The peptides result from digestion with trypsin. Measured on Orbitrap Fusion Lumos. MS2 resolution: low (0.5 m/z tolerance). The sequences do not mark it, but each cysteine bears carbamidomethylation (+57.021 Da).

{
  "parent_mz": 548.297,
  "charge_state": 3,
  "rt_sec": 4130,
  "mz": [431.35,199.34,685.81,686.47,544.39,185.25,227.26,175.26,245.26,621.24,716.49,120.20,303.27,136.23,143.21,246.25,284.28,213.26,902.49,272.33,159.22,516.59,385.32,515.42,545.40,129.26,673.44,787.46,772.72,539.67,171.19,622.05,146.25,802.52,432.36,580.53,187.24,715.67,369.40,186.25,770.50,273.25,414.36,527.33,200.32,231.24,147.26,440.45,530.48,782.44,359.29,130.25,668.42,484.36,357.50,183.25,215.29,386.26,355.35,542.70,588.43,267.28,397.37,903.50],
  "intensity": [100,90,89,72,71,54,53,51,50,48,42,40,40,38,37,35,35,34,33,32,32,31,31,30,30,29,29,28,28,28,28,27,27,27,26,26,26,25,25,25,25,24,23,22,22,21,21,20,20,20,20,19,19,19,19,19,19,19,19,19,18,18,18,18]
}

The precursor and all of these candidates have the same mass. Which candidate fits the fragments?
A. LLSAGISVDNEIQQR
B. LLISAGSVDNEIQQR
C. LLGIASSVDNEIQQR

C - LLGIASSVDNEIQQR. Matching the b and y ions to the spectrum gives 10 for A, 9 for B and 12 for C.

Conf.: 99%
Assigned peaks: 175.26 -> y1+, 227.26 -> b2+, 284.28 -> b3+, 303.27 -> y2+, 369.40 -> a4+, 397.37 -> b4+, 431.35 -> y3+, 432.36 -> y3+ M+1, 440.45 -> a5+, 542.70 -> precursor-H2O+++, 544.39 -> y4+, 545.40 -> y4+ M+1, 588.43 -> y10++, 673.44 -> y5+, 770.50 -> y6-NH3+, 787.46 -> y6+, 902.49 -> y7+, 903.50 -> y7+ M+1